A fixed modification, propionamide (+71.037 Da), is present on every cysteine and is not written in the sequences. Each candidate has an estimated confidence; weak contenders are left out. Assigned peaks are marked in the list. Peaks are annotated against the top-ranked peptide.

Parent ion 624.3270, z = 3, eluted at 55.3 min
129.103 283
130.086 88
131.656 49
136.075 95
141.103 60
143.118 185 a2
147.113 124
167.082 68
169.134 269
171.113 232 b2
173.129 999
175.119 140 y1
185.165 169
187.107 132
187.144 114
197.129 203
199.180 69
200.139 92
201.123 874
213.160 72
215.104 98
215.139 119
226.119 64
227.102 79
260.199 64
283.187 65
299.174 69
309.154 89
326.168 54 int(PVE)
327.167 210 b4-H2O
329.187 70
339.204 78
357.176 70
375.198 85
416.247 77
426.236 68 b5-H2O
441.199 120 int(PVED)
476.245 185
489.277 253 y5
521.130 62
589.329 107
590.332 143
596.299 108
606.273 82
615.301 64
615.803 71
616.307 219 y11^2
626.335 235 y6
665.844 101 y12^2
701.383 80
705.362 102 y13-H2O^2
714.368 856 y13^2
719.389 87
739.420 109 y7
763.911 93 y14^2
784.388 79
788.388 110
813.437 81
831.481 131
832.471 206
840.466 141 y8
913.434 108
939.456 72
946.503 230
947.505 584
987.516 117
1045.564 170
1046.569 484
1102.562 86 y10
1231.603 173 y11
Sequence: VASSVPVEDFTIHGGLSR (0.99)
Mods: none; Molecular formula: C82H131N23O27; Mass error: +0.4 ppm; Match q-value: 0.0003; Neutral mass: 1869.959 Da; Order not fixed by the main ion series: V1-A2, D9-F10, G14-S17

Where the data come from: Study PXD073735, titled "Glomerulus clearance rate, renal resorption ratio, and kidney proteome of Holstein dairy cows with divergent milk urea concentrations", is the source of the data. The sample material stems from Bos taurus. Sample conditions: strain: German Holstein; material: kidney cortex and medulla; medium: total mixed ration, 15% crude protein. Digestion of the proteins employed trypsin. Acquisition was done on Q Exactive HF.